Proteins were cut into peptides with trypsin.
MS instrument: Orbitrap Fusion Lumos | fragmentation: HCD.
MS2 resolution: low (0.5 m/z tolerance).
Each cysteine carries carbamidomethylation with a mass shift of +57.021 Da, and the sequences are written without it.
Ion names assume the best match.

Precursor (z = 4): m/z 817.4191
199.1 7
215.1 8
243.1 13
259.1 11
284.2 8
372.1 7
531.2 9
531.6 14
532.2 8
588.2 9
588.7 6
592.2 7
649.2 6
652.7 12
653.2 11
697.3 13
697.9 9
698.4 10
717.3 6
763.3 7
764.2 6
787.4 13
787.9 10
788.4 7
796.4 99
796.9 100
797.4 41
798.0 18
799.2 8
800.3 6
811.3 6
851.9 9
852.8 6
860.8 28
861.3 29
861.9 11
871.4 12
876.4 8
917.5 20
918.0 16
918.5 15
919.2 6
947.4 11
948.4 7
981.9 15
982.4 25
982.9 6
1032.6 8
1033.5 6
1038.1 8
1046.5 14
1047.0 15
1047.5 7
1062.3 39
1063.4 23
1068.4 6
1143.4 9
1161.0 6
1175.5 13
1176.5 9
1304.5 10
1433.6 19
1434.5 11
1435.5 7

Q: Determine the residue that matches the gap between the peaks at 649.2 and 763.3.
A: The residue mass of asparagine (N) is 114.0, which matches the gap of 114.1.

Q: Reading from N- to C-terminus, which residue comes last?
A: Lysine, K.

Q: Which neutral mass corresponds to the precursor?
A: 3265.647 Da, from (m/z − 1.00728) × 4.

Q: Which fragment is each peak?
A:
284.2  y2
871.4  y7
697.3  y12^2
796.9  y14^2
531.2  y14^3
861.3  y15^2
917.5  y16^2
982.4  y17^2
1047.0  y18^2
1161.0  y20^2
592.2  b5
649.2  b6
763.3  b7
876.4  b8
947.4  b9
1062.3  b10
1175.5  b11
588.2  b11^2
1304.5  b12
652.7  b12^2
1433.6  b13
717.3  b13^2
787.4  y14-18^2
851.9  y15-18^2
948.4  b9 13C
1063.4  b10 13C
1176.5  b11 13C
1434.5  b13 13C

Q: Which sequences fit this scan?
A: YPM(+15.99)ALGNLADLEELEPTPGRPDPLTLYHK - 0.95

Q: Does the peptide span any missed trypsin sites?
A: None.

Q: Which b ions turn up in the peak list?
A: b5, b6, b7, b8, b9, b10, b11, b12 and b13.